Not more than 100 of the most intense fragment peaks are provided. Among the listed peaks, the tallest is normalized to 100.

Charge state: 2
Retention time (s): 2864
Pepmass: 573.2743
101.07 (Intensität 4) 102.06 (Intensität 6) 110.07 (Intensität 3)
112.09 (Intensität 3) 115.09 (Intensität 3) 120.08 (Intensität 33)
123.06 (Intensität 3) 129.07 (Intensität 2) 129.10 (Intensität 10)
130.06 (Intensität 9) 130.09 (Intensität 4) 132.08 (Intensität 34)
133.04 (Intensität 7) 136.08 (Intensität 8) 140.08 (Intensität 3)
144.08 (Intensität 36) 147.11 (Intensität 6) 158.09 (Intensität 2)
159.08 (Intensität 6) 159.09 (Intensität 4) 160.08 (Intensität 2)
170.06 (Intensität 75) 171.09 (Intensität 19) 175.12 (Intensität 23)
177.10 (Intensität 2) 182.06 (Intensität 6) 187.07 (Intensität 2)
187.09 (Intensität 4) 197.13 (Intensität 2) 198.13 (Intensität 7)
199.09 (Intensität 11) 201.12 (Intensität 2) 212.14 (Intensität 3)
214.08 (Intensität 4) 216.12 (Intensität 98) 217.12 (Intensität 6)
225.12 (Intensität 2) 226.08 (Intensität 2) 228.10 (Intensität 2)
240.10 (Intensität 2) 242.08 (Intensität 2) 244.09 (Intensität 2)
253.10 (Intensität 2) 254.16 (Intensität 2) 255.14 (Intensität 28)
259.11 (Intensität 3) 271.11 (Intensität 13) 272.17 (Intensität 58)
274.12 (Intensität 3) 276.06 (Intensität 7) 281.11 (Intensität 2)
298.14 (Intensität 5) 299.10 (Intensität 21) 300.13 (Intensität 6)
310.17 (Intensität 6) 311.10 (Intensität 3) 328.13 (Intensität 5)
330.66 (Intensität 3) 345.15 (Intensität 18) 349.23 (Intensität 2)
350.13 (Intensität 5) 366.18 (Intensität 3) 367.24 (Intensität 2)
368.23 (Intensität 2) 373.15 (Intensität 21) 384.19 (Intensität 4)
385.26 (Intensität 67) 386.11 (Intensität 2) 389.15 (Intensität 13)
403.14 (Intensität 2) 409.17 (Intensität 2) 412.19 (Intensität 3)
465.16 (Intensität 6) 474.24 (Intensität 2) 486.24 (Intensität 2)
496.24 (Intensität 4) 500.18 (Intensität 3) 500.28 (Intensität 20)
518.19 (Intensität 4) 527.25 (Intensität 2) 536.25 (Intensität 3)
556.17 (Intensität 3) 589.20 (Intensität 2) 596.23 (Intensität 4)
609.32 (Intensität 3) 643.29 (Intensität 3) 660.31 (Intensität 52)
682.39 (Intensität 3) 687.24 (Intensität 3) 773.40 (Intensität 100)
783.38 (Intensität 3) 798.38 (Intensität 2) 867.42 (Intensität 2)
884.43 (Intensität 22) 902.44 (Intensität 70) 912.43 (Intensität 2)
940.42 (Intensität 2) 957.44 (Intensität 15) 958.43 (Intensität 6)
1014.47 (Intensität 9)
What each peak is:
| m/z | ion |
|---|---|
| 175.12 | y1 +R |
| 272.17 | y2 +P |
| 385.26 | y3 +I |
| 500.28 | y4 +D |
| 660.31 | y5 +C(+57.02) |
| 330.66 | y5^2 |
| 773.40 | y6 +L |
| 902.44 | y7 +E |
| 373.15 | b2 +(+57.02)-WE |
| 486.24 | b3 +L |
| 158.09 | y1-NH3 |
| 254.16 | y2-H2O |
| 255.14 | y2-NH3 |
| 367.24 | y3-H2O |
| 368.23 | y3-NH3 |
| 643.29 | y5-NH3 |
| 884.43 | y7-H2O |
| 216.12 | a1 |
| 345.15 | a2 |
| 274.12 | LC(+57.02) internal |
| 276.06 | C(+57.02)D internal |
| 389.15 | LC(+57.02)D internal |
| 518.19 | ELC(+57.02)D internal |
| 102.06 | imm E |
| 112.09 | imm R-NH3 |
| 133.04 | imm C(cam) |
| 159.09 | imm W |
Call: (+57.02)-WELC(+57.02)DIPR - 90%
Modified residues: carbamidomethylation on the N-terminus and carbamidomethylation on C4
Chemical formula: C50H76N14O15S
Calculated mass: 1144.5335 Da
Precursor error: +0.5 ppm
Backbone bonds with an ion: 7 of 7
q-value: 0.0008
Organism: Homo sapiens
Neutral mass: 1144.534 Da
Stretches of unproven order: none

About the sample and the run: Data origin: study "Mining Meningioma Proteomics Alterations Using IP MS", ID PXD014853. The sample originates from Homo sapiens. Sample details: material: brain tumor tissue lysate; treatment: immunoprecipitation with anti-ANXA2 antibody; extract: ANXA2 immunoprecipitate, SDS-PAGE separated. Cleaved with trypsin. Run on Q Exactive, fragmented with HCD.